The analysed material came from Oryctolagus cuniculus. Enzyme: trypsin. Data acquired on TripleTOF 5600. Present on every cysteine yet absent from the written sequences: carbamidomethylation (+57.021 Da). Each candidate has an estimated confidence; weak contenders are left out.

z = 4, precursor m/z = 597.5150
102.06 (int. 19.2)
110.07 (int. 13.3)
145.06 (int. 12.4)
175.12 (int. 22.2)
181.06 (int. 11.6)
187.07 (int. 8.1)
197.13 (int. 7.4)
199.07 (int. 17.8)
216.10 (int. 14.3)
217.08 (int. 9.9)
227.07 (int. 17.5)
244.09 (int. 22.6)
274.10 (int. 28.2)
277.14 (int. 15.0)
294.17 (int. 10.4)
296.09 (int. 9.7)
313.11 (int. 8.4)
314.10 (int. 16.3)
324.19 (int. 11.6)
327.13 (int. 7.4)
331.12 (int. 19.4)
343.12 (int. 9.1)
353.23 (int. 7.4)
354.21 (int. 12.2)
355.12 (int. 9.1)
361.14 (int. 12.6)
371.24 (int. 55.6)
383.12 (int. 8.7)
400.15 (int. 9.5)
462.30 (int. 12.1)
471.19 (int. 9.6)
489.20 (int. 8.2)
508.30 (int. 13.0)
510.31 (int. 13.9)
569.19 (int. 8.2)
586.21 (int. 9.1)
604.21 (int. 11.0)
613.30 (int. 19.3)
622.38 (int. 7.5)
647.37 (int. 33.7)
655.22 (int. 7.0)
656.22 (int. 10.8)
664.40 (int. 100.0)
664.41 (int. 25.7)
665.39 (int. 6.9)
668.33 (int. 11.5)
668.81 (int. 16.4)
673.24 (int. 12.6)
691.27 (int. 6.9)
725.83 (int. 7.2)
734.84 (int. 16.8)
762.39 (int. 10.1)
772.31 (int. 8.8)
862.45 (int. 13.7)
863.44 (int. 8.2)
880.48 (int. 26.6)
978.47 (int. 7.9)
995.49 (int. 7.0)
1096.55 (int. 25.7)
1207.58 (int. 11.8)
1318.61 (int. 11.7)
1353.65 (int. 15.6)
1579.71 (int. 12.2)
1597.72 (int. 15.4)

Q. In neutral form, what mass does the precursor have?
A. 2386.031 Da, where the mass equals 4 times (m/z − 1.00728).

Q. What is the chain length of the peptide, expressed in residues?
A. Its length is 21 residues.

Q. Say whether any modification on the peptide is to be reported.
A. No, there is none to report.

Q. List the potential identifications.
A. SGESQDSVEDQETDTDHRPVR, very strong, 99%

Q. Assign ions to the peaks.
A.
ion	m/z
y5	664.40
y3	371.24
y5-NH3	647.37
b3	274.10
y7	880.48
y9	1096.55
internal-QD	244.09
y1	175.12
y10(2+)	613.30
imm. E	102.06
y12(2+)	734.84
y11-NH3(2+)	668.81
y11	1353.65
y13	1597.72
internal-SQ	216.10
y4-NH3	510.31
y7-H2O	862.45
imm. H	110.07
b4	361.14
b7-H2O	673.24
b2	145.06
y13-H2O	1579.71
y3-NH3	354.21
y10-H2O	1207.58
y5-NH3(2+)	324.19
y11-H2O(2+)	668.33
b6	604.21
y7(3+)	294.17
y6-NH3	762.39
b5-H2O	471.19
b4-H2O	343.12
b6-H2O	586.21
b8-H2O	772.31
y7-NH3	863.44
b5	489.20
internal-GE	187.07
y8-NH3	978.47
internal-PV	197.13
y3-H2O	353.23
y12-H2O(2+)	725.83
y8	995.49

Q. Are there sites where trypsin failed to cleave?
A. No missed cleavages.

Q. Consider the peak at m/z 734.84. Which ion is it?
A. m/z 734.84 corresponds to y12(2+), i.e. the last 12 residues (DQETDTDHRPVR), charge 2+.

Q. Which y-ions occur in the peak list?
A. y1, y3, y5, y7, y8, y9, y10, y11, y12 and y13.

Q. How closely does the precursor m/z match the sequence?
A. Expected m/z 597.5140; deviation +1.7 ppm.